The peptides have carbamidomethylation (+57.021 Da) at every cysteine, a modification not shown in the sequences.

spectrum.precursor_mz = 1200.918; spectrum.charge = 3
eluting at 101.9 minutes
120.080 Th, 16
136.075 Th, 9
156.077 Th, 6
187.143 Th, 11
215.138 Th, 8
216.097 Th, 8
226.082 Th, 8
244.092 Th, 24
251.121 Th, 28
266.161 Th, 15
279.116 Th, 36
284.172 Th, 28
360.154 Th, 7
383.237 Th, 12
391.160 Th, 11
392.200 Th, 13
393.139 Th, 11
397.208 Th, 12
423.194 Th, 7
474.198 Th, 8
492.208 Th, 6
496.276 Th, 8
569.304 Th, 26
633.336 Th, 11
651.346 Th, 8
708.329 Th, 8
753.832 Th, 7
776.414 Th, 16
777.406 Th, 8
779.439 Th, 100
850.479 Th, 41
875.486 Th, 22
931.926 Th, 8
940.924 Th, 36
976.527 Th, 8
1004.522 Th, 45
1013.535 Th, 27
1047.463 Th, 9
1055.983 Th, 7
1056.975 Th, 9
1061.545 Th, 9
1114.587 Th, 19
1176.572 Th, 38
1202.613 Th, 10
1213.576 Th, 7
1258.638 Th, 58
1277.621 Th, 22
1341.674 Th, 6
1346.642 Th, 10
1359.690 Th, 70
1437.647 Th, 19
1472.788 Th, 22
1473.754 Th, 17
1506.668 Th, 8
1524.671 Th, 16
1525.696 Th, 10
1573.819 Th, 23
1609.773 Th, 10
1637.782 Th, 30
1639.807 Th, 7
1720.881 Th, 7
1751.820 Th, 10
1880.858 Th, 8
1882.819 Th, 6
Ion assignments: 284.172 -> y2 +HK, 383.237 -> y3 +V, 569.304 -> y5 +GE, 779.439 -> y7 +PI, 850.479 -> y8 +A, 1013.535 -> y9 +Y, 1114.587 -> y10 +T, 1258.638 -> y12 +GS, 1359.690 -> y13 +T, 1472.788 -> y14 +I, 1573.819 -> y15 +T, 1720.881 -> y16 +F, 279.116 -> b2 +MF, 392.200 -> b3 +I, 776.414 -> b6 +LDR, 875.486 -> b7 +V, 1004.522 -> b8 +E, 1061.545 -> b9 +G, 1176.572 -> b10 +D, 1277.621 -> b11 +T, 1437.647 -> b12 +C, 1524.671 -> b13 +S, 1637.782 -> b14 +L, 1751.820 -> b15 +N, 1880.858 -> b16 +E, 940.924 -> b16^2, 1609.773 -> b29^2, 266.161 -> y2-H2O, 1341.674 -> y13-H2O, 1506.668 -> b13-H2O, 753.832 -> b13-H2O^2, 931.926 -> b16-H2O^2, 1055.983 -> b18-H2O^2, 251.121 -> a2, 976.527 -> a8, 187.143 -> int. TI-CO, 215.138 -> int. TI, 216.097 -> int. NE-CO, 226.082 -> int. NE-H2O, 244.092 -> int. NE, 391.160 -> int. NEF, 397.208 -> int. PIGE, 492.208 -> int. NEFT, 496.276 -> int. PIGEV, 633.336 -> int. PIGEVH, 120.080 -> F immonium, 136.075 -> Y immonium
Candidate: MFILDRVEGDTCSLNEFTITGSTYAPIGEVHK - 99%
Chemical formula: C158H246N40O52S2; Share of listed intensity explained: 87%; Bonds covered: 24 of 31; Protein: Sarcoplasmic/endoplasmic reticulum calcium ATPase 2 (ATP2A2, P16615); Observed mass: 3599.732 Da

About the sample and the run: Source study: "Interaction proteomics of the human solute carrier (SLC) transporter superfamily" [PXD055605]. The sample was taken from Homo sapiens. Experimental condition: strain: HEK 293 Jump In T-REx; material: cells; genotype: overexpression of strep-HA-tagged SLC15A3; treatment: doxycycline induction; dose: 1 µg/mL doxycycline; time: 24 h induction; medium: high-glucose DMEM with 10% FBS; extract: StrepTactin affinity purification. The enzyme used for digestion was trypsin. Instrument: Q Exactive (fragmentation by HCD).